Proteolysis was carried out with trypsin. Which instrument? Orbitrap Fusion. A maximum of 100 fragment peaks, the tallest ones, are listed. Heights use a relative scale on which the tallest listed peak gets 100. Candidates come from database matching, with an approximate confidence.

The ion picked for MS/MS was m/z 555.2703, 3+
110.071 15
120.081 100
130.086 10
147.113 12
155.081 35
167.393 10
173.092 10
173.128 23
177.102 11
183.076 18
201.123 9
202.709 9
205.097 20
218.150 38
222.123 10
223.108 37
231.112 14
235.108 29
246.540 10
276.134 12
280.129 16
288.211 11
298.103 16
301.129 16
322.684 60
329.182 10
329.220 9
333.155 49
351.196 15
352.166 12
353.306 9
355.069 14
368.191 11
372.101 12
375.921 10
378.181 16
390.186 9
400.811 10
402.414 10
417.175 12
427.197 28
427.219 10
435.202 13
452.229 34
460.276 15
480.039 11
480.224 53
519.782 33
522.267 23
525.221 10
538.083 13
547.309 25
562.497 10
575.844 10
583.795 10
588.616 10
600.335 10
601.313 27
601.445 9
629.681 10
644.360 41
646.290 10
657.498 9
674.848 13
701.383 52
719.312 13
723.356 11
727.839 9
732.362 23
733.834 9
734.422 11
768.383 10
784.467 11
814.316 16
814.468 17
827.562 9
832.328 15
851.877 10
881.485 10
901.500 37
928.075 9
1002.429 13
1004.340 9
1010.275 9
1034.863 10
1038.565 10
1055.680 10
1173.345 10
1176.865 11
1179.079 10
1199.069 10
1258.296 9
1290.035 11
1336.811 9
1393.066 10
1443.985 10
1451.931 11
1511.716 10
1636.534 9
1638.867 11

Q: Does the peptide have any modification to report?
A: Modifications to report: none.

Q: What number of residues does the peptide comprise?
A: 15 residues long.

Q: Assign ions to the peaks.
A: 110.071 imm. H; 120.081 imm. F; 130.086 y1-17; 147.113 y1; 173.092 a2; 183.076 b2-18; 201.123 y2-17; 218.150 y2; 298.103 b3-18; 322.684 y6^2; 329.182 y3-18; 351.196 y7^2; 427.219 internal PSLE; 460.276 y4; 519.782 y10^2; 547.309 y5; 601.313 y11^2; 644.360 y6; 674.848 y12^2; 701.383 y7; 723.356 y13-18^2; 732.362 y13^2; 814.468 y8; 832.328 b7-18; 901.500 y9; 1002.429 b9-18; 1038.565 y10

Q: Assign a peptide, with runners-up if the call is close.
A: EADFYHSLGPSLEAK
Posterior probability: 99%

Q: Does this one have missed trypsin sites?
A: None were missed.

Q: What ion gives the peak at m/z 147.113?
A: The peak at m/z 147.113 is assigned to y1, which represents the last residue (K), charge 1+.

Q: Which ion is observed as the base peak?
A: The peak at m/z 120.081 is assigned to imm. F, which represents the immonium ion of phenylalanine.

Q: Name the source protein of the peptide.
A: Aminotransferase class I/classII large domain-containing protein (CHLRE_01g034050v5, A0A2K3E6X1), residues 295 to 309.